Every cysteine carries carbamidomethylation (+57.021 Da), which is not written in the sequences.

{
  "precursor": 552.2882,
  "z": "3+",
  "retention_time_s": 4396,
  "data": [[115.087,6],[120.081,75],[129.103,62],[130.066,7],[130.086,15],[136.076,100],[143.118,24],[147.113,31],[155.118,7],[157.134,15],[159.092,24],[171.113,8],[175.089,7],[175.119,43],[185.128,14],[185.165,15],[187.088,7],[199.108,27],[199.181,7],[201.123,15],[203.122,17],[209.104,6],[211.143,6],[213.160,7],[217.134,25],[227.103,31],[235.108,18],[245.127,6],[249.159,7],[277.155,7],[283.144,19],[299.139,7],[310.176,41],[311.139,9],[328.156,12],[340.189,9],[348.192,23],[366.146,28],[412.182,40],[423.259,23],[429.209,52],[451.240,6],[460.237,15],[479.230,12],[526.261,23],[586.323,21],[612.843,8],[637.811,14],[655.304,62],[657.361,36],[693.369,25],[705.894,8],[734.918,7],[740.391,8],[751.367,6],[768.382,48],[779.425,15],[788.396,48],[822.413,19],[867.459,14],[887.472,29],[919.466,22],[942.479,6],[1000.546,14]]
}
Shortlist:
1. KDANPELVMAYLYK | high
PTMs: none
Error: -0.5 ppm
Share of listed intensity explained: 61%
Cleavages seen: 10 of 13
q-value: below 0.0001
Protein: DNA topoisomerase (ATP-hydrolyzing) (MXAN_2485, Q1D9G9)
Neutral mass: 1653.843 Da
Annotation: 147.113 y1 | 310.176 y2 | 423.259 y3 | 586.323 y4 | 657.361 y5 | 788.396 y6 | 887.472 y7 | 1000.546 y8 | 429.209 b4 | 526.261 b5 | 655.304 b6 | 328.156 b6²⁺ | 768.382 b7 | 867.459 b8 | 129.103 y1-H2O | 130.086 y1-NH3 | 227.103 b2-NH3 | 412.182 b4-NH3 | 751.367 b7-NH3 | 740.391 a7 | 185.165 int LV-CO | 213.160 int LV | 235.108 int AY | 249.159 int YL-CO | 277.155 int YL | 340.189 int PEL | 348.192 int AYL | 366.146 int MAY | 479.230 int MAYL | 136.076 immonium Y

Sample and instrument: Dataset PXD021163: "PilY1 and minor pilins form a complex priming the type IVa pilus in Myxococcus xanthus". Species sampled: Myxococcus xanthus DK 1622. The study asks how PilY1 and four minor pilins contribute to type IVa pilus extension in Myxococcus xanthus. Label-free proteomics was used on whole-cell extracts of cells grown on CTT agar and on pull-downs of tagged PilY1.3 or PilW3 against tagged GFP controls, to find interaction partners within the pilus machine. The sample: strain: DK1622 derivative. Protease used: trypsin. Instrument used: Q Exactive.